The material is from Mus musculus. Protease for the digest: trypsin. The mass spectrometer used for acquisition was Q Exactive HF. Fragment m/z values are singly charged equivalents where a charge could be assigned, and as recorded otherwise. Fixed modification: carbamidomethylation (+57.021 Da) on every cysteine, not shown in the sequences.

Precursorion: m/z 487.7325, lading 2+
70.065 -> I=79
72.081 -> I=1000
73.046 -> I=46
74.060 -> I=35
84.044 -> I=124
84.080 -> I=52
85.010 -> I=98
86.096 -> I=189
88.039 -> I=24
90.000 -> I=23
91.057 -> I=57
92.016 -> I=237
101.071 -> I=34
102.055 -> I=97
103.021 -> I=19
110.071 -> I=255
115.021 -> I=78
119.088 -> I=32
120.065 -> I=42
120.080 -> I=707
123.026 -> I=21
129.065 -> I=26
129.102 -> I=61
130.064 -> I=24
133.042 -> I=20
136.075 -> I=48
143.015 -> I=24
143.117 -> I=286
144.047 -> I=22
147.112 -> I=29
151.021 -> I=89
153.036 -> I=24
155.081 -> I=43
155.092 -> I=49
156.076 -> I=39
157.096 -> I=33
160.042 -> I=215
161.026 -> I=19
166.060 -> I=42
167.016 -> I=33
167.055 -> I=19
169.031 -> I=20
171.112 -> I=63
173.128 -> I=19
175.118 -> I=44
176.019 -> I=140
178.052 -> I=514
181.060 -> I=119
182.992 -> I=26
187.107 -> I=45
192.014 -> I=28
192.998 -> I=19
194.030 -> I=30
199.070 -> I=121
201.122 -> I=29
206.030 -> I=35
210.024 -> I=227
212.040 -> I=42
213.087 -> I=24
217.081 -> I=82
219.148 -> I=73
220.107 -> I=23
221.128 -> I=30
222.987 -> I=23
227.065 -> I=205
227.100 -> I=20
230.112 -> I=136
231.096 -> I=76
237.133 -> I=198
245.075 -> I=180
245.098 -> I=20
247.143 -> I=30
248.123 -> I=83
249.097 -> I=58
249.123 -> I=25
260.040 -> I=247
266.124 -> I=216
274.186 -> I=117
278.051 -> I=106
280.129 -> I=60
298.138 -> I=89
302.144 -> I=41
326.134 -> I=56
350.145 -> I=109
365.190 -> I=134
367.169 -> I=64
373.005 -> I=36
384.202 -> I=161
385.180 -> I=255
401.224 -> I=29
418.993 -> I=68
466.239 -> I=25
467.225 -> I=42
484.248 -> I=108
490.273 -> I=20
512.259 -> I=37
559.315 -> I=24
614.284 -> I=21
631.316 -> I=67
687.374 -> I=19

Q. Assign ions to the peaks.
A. 120.065 [y1 +T]; 248.123 [y2 +Q]; 385.180 [y3 +H]; 484.248 [y4 +V]; 631.316 [y5 +F]; 245.075 [b2 +ED]; 230.112 [y2-H2O]; 231.096 [y2-NH3]; 367.169 [y3-H2O]; 466.239 [y4-H2O]; 467.225 [y4-NH3]; 614.284 [y5-NH3]; 227.065 [b2-H2O]; 326.134 [b3-H2O]; 102.055 [a1]; 217.081 [a2]; 365.190 [int(VHQ)]; 384.202 [int(FVH)]; 512.259 [int(FVHQ)]; 72.081 [imm V]; 74.060 [imm T]; 84.044 [imm E-H2O]; 88.039 [imm D]; 101.071 [imm Q]; 110.071 [imm H]; 120.080 [imm F]

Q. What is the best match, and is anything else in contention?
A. EDVFVHQT
Reliability: secure, 99%

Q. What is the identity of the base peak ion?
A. The ion observed at m/z 72.081 is imm V. It represents the immonium ion of valine.

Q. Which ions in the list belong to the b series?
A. b2.